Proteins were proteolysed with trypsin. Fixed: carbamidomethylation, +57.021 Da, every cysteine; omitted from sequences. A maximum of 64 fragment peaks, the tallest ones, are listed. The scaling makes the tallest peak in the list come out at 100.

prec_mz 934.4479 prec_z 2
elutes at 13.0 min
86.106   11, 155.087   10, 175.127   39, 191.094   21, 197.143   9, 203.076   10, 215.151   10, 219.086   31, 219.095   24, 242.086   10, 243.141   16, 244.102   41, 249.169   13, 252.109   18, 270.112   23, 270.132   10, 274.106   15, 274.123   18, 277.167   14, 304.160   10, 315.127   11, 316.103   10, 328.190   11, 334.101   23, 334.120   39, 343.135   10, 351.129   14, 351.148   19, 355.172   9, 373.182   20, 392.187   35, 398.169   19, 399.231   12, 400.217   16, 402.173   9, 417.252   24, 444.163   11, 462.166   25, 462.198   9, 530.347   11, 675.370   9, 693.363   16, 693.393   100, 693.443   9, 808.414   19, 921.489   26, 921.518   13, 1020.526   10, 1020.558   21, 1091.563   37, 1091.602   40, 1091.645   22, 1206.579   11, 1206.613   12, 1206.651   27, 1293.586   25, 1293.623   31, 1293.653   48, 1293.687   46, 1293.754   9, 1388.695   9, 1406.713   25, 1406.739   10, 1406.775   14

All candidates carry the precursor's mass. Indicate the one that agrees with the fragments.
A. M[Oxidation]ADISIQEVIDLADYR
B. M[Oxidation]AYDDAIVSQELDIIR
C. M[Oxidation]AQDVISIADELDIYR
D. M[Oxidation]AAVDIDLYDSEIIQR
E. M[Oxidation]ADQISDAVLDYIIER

Final answer: E, M[Oxidation]ADQISDAVLDYIIER. Matching b and y ions: 2 for A, 1 for B, 4 for C, 1 for D and 14 for E.

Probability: 0.99
Peak assignments: 219.086 (b2), 270.112 (b3-CH4SO), 274.106 (int SDA), 304.160 (y2), 315.127 (int ADQ), 316.103 (b3-H2O), 328.190 (int VLD), 334.101 (b3), 398.169 (b4-CH4SO), 399.231 (y3-H2O), 400.217 (y3-NH3), 417.252 (y3), 444.163 (b4-H2O), 462.166 (b4), 530.347 (y4), 675.370 (y5-H2O), 693.393 (y5), 808.414 (y6), 921.518 (y7), 1020.558 (y8), 1091.602 (y9), 1206.651 (y10), 1293.653 (y11), 1388.695 (y12-H2O), 1406.739 (y12)